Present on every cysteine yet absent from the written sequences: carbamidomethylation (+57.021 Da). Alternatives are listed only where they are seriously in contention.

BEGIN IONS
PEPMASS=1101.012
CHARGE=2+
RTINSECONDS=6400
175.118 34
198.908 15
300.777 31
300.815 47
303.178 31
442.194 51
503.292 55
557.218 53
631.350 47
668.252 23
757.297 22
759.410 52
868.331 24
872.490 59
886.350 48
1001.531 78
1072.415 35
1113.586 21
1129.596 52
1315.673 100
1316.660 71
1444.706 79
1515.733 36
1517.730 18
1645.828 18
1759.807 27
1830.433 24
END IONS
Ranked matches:
1. [-17.0265]-QSKDDEAEWQELQQSIQR 0.99
Molecular formula: C92H141N27O36
Calculated monoisotopic mass: 2200.0033 Da
Protein match: SEC63 homolog, protein translocation regulator (Sec63, A0A8I5ZYJ9)
Position in protein: 605-622
Protein's organism: Rattus norvegicus
Order taken from the database: Q1-D4, S15-I16
Explained peaks:
175.118	y1
303.178	y2
503.292	y4
631.350	y5
759.410	y6
872.490	y7
1001.531	y8
1129.596	y9
1315.673	y10
1444.706	y11
1515.733	y12
1759.807	y14
442.194	b4
557.218	b5
757.297	b7
886.350	b8
1072.415	b9
668.252	b6-18
868.331	b8-18

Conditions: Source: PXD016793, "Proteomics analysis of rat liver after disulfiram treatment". Taxonomy: Rattus norvegicus. The sample: strain: Sprague-Dawley; material: liver; treatment: none (standard diet alone); dose: 0 mg/kg body weight; medium: standard diet; time: 12 weeks. Protease: trypsin. Note that the data were acquired on Q Exactive with HCD fragmentation.